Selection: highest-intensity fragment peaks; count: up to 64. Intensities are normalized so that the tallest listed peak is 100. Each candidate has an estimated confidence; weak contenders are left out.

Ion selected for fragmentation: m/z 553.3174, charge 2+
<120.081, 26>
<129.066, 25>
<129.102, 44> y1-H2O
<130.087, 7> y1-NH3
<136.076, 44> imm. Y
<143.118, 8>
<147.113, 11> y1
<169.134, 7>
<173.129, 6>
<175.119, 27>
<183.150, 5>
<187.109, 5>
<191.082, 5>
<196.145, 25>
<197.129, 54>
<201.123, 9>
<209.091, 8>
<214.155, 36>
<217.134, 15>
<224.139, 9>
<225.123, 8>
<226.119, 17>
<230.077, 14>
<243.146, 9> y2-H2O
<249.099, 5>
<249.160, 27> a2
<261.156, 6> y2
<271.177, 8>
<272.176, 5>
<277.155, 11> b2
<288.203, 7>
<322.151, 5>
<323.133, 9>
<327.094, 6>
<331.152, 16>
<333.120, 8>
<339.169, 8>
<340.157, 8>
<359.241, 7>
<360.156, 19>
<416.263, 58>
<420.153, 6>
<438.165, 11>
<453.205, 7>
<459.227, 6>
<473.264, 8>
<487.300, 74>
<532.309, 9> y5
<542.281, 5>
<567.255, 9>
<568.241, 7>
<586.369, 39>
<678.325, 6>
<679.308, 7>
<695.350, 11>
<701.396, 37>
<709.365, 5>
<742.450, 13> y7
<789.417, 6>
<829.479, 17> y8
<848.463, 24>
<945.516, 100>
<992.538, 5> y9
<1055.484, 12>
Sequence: IYSPIGTINK (strong)
Calculated mass: 1104.6179 Da | Mass error: +2.1 ppm | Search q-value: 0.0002 | Precursor neutral mass: 1104.620 Da

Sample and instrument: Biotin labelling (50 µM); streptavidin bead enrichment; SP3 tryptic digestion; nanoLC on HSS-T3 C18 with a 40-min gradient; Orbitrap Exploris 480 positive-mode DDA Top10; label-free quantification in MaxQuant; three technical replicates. Sample details: organism: Plasmodium falciparum; strain: NF54; extract: streptavidin pull-down of biotinylated proteins; method: nanoLC-MS/MS Orbitrap Exploris 480 DDA positive mode. Cleaved with trypsin. Fragmentation technique: HCD.